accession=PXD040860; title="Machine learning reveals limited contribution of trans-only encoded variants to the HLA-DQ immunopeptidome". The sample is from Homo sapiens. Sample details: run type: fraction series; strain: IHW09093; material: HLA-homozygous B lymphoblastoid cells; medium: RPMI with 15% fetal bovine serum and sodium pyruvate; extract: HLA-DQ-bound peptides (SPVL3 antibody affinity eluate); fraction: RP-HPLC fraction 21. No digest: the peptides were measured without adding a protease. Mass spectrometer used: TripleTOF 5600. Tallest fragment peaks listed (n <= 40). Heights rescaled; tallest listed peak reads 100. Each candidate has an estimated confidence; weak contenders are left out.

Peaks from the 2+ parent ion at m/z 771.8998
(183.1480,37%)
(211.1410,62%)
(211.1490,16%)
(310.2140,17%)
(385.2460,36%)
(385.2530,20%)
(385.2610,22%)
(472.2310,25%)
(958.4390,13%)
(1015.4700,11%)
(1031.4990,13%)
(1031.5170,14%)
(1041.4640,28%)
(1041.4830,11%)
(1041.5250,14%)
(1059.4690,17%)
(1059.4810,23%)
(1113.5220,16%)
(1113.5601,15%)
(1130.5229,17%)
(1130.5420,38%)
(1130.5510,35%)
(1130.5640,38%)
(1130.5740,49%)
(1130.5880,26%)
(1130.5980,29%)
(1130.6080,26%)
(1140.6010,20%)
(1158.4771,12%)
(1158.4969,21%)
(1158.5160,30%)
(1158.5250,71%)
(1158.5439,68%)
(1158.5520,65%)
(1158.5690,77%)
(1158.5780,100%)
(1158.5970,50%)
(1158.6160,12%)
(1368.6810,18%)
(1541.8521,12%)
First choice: RWEPSSQSTVPIVG [strong]
Chemical formula: C68H107N19O22; Precursor mass error: +0.8 ppm; Intensity explained: 20%; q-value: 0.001; Species: Homo sapiens; Neutral mass: 1541.785 Da
Ions assigned:
385.2460,y4+
472.2310,b3+
958.4390,b8+
1059.4810,b9+
1158.5520,b10+
1368.6810,b12+
1041.4830,b9-H2O+
1031.4990,a9+
1130.5640,a10+